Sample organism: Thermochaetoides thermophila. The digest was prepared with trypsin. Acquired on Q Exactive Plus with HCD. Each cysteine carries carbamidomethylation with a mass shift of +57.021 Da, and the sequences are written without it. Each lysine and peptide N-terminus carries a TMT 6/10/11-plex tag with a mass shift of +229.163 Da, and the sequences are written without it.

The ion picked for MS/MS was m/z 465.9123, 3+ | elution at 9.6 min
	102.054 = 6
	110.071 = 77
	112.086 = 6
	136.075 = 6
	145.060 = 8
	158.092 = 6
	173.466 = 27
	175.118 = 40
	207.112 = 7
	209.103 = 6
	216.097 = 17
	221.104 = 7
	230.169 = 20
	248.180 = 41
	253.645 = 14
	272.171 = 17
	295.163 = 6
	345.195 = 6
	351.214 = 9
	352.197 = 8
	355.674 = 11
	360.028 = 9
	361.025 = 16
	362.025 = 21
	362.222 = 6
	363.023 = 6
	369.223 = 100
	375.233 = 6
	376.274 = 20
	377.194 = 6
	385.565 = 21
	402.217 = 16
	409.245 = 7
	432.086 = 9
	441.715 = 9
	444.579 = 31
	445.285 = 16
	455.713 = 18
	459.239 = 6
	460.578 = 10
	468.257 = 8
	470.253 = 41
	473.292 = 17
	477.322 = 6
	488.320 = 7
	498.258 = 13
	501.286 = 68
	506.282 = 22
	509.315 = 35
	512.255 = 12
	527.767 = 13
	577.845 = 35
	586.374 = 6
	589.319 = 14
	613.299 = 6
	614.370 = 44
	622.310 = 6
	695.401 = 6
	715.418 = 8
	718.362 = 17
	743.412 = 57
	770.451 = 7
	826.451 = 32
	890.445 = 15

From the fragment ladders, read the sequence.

The precursor has m/z 465.9123 and charge 3+, which gives a neutral mass of 1394.715 Da.

y series read C-terminus first; origin at water plus a proton (19.018):
y1 175.118: +156.100 = R
y2 272.171: +97.053 = P
y3 369.223: +97.052 = P
y4 506.282: +137.059 = H
Taking the last y ion from MH+ leaves 889.44 = a gap that this step does not resolve

Starting from a proton (1.007), the b series reads from the N-terminus:
b1 345.195: +344.188 = D with the terminal +229.16
b2 402.217: +57.022 = G
b3 501.286: +99.069 = V
b4 614.370: +113.084 = L/I
b5 743.412: +129.042 = E
b6 890.445: +147.033 = M(+15.99)

The spectrum matches DGVIEM[+15.9949]HPPR, whose calculated mass is 1394.718 Da. The mass differences alone cannot distinguish L from I.

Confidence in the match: 99%
Peak identities:
E immonium 102.05
H immonium 110.07
R-NH3 immonium 112.09
y_1-NH3 158.09
y_1 175.12
intact tag 230.17
y_4 2+ 253.65
y_2 272.17
b_1 345.20
y_3-H2O 351.21
y_3-NH3 352.20
y_3 369.22
b_2 402.22
precursor-CH4SO 3+ 444.58
a_3 473.29
b_3 501.29
y_4 506.28
a_4 586.37
y_5-CH4SO 589.32
b_4 614.37
a_5 715.42
y_6-CH4SO 718.36
b_5 743.41
b_6-CH4SO 826.45
b_6 890.45